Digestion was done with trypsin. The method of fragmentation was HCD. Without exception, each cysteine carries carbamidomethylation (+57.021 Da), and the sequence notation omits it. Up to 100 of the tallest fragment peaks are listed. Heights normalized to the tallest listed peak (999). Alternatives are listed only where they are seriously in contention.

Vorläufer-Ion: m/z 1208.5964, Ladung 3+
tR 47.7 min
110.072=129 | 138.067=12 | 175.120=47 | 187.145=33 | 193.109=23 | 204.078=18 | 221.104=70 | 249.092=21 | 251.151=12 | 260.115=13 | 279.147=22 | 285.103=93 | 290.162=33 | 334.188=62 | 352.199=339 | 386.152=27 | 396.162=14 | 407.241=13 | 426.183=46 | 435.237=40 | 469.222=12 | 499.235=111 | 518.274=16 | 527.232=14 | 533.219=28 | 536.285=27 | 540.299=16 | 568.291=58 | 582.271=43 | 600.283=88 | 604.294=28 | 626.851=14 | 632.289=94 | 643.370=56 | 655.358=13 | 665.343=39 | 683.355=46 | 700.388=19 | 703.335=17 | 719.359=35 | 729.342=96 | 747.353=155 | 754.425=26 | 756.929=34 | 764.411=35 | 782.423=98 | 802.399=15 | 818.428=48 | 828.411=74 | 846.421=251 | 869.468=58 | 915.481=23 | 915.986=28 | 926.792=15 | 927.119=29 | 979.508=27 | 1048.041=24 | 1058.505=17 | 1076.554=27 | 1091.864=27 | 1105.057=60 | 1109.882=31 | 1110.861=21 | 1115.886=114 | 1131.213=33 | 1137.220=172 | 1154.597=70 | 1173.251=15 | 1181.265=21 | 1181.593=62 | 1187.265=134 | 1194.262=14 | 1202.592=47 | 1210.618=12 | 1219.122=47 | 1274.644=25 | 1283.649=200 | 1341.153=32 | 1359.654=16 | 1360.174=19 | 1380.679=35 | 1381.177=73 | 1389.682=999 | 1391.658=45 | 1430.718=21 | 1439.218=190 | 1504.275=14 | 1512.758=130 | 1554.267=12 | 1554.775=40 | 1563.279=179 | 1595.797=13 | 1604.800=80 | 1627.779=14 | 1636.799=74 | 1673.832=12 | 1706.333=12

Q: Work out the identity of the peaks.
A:
110.072  imm(H)
175.120  y1
187.145  a2
249.092  int(M(+15.99)T)
251.151  int(IH)
285.103  int(HM(+15.99))
334.188  b3-H2O
352.199  b3
386.152  int(HM(+15.99)T)
396.162  int(M(+15.99)TF)
435.237  y7++
499.235  b4
533.219  int(HM(+15.99)TF)
536.285  b5-CH4SO
582.271  b5-H2O
600.283  b5
626.851  y10++
643.370  y5
683.355  b6-CH4SO
700.388  y11++
719.359  a6
729.342  b6-H2O
747.353  b6
756.929  y12++
782.423  b7-CH4SO
818.428  a7
828.411  b7-H2O
846.421  b7
869.468  y7
915.481  y15++
915.986  y15++ 13C
979.508  y16++
1048.041  y17++
1058.505  b9
1076.554  y18++
1105.057  y19++
1137.220  y29+++
1154.597  y20++
1187.265  p-CH4SO+++
1202.592  p-H2O+++
1219.122  y21++
1274.644  y22-H2O++
1283.649  y22++
1341.153  y23++
1380.679  y24-H2O++
1381.177  y24-NH3++
1389.682  y24++
1439.218  y25++
1512.758  y26++
1554.267  y27-H2O++
1554.775  y27-H2O++ 13C
1563.279  y27++
1604.800  y28-CH4SO++
1627.779  y28-H2O++
1636.799  y28++

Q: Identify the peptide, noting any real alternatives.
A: TIHM(+15.99)TFVPDEEVGGHQGMELFVQRPEFHALR
Confidence in the match: 99%
Lower-ranked matches: none